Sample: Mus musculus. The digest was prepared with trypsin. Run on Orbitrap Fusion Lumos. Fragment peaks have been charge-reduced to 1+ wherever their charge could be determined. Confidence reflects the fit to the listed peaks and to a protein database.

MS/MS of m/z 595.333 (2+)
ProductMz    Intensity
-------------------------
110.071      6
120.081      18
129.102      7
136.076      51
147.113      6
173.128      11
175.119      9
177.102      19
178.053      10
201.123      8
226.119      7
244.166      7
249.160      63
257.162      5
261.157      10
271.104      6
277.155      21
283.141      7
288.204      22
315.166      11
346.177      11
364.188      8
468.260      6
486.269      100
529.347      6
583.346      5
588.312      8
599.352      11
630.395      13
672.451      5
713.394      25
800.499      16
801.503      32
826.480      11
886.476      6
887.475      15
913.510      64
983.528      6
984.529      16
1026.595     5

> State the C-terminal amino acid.
It is lysine (K).

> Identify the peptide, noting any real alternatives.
{"YLSINIPQGGK": "99%"}

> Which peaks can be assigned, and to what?
mz,ion
147.113,y1
261.157,y3
486.269,y5
599.352,y6
713.394,y7
826.480,y8
913.510,y9
1026.595,y10
277.155,b2
364.188,b3
129.102,y1-18
346.177,b3-18
249.160,a2
173.128,int(LS-28)
201.123,int(LS)
226.119,int(PQ)
283.141,int(PQG)
315.166,int(SIN)
136.076,imm(Y)